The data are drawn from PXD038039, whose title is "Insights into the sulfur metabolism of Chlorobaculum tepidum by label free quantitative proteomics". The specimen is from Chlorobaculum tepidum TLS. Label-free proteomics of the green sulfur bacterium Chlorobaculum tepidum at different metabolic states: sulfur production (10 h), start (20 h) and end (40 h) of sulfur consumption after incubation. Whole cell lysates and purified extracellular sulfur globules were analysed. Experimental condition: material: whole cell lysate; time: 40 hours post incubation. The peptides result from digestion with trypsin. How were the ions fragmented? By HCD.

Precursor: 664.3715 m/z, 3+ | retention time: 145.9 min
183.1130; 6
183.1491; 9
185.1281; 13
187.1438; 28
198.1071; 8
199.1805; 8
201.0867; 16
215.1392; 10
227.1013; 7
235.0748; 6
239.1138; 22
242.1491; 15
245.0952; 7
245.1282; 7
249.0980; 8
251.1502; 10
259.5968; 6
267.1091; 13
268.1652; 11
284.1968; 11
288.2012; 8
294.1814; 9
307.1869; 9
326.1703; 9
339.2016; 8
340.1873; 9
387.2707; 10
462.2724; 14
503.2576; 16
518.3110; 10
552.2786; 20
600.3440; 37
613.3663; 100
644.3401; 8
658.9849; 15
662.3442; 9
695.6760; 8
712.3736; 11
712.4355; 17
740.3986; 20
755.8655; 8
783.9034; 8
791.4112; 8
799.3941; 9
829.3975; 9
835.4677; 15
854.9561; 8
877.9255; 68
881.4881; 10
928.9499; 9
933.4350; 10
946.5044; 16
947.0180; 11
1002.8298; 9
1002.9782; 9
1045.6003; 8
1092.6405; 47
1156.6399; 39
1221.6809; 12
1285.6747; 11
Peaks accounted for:
b3: 284.1968
y5 2+: 307.1869
int. VPE: 326.1703
int. EPL: 340.1873
y3: 387.2707
y5: 613.3663
y6: 712.4355
b8: 835.4677
y8: 946.5044
b10: 1045.6003
y10-CH4SO: 1092.6405
y10: 1156.6399
y11-CH4SO: 1221.6809
y11: 1285.6747
Matches:
- VALATIHEPLSM(ox)VPELVR, 90%
Explained intensity: 35%
Protein match: Pyridoxal phosphate biosynthetic protein PdxA (pdxA, Q8KEU1)
Taxon: Chlorobaculum tepidum
Residues whose order the peaks leave open: V1-L3, A4-H7, P9-L10, S11-M12, P14-E15, L16-R18